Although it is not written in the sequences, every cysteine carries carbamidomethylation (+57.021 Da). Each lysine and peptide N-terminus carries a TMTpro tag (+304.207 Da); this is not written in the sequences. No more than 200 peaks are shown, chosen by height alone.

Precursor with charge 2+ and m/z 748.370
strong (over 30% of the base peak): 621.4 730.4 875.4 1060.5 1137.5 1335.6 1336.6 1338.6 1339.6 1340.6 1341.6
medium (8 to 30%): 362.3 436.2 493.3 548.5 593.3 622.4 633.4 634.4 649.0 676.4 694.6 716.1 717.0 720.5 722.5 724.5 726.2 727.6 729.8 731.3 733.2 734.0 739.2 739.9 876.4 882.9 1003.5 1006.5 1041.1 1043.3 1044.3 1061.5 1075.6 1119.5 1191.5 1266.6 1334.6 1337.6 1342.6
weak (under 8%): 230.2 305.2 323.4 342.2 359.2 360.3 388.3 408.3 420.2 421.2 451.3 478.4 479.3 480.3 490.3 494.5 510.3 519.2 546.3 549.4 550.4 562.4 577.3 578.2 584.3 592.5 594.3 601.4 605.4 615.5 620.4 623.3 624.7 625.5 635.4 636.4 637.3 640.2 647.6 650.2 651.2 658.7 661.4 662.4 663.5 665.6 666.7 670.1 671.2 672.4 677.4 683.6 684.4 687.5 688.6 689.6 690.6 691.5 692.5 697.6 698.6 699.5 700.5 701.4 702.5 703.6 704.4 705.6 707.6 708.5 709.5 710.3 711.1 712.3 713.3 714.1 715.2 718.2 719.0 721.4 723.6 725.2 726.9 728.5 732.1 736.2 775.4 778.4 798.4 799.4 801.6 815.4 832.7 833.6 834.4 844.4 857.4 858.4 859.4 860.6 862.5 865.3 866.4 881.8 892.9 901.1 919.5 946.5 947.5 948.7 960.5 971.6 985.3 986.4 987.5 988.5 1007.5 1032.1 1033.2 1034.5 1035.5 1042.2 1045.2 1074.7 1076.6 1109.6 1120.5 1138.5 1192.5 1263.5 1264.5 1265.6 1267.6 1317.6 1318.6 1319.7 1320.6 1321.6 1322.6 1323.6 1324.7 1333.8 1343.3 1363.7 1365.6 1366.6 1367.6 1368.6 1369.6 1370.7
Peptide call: MGQPGSGSMPSR - 0.99
Elemental formula: C54[13C]7H103N17[15N]2O20S2
Monoisotopic mass: 1494.7244 Da
Intensity explained: 30%
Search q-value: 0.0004
Source protein: Ataxin-2 (ATXN2, Q99700)
Position in protein: 516-527
Peak annotations:
y3 359.2
y4 490.3
y5 577.3
y6 634.4
y8 778.4
y9 875.4
y10 1003.5
y11 1060.5
b1 436.2
b2 493.3
b3 621.4
b5 775.4
b6 862.5
b7 919.5
b8 1006.5
b9 1137.5
b11 1321.6
y3-NH3 342.2
y9-H2O 857.4
y9-NH3 858.4
y10-NH3 986.4
b6-H2O 844.4
b8-H2O 988.5
b9-H2O 1119.5
a1 408.3
a3 593.3
precursor-H2O++ 739.2
y3 isotope 360.3
b2 isotope 494.5
b3 isotope 622.4
y9-NH3 isotope 859.4
y9 isotope 876.4
y10-NH3 isotope 987.5
b8 isotope 1007.5
y11 isotope 1061.5
b9 isotope 1138.5
b11 isotope 1322.6

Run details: Sample origin: Homo sapiens. Recorded for this sample: material: retina (macular punch inferior to fovea); mixed in multiplex: post-mortem interval 12 h and 18 h, 7 donors; fraction: high pH fraction 21% acetonitrile. The proteins underwent trypsin digestion. Acquired on Orbitrap Eclipse with CID. Fragment m/z values are accurate only to about 0.5.